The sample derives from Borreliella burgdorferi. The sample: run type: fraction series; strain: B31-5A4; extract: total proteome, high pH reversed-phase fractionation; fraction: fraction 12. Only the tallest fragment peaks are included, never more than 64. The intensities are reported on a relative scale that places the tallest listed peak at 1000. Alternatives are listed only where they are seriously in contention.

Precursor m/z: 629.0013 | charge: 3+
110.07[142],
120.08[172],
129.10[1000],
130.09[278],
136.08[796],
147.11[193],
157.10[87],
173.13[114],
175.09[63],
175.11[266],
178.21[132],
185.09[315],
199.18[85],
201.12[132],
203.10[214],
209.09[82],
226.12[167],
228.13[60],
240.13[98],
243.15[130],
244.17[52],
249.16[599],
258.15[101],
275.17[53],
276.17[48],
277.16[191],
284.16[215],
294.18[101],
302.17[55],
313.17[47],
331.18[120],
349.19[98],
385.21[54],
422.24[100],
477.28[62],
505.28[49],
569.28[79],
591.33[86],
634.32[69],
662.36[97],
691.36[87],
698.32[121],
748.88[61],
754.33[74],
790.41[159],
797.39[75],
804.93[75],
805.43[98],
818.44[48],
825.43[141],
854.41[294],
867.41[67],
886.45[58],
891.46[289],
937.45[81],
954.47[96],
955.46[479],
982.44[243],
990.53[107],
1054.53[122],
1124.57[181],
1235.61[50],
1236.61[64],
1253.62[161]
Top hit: LYLNKEGLEYANKW(ox)K, 99%
Chemical formula: C88H133N21O25; Precursor error: +2.1 ppm; Matched intensity: 46%; Neutral mass: 1883.982 Da
Fragment assignments: 129.10: y1-18, 130.09: y1-17, 136.08: imm. Y, 147.11: y1, 249.16: a2, 277.16: b2, 331.18: y2-18, 349.19: y2, 477.28: y3, 591.33: y4, 662.36: y5, 691.36: y11^2+, 804.93: y13^2+, 805.43: y13^2+ iso1, 818.44: b7, 825.43: y6, 886.45: y14^2+, 937.45: y7-17, 954.47: y7, 1124.57: y9, 1235.61: y10-18, 1236.61: y10-18 iso1, 1253.62: y10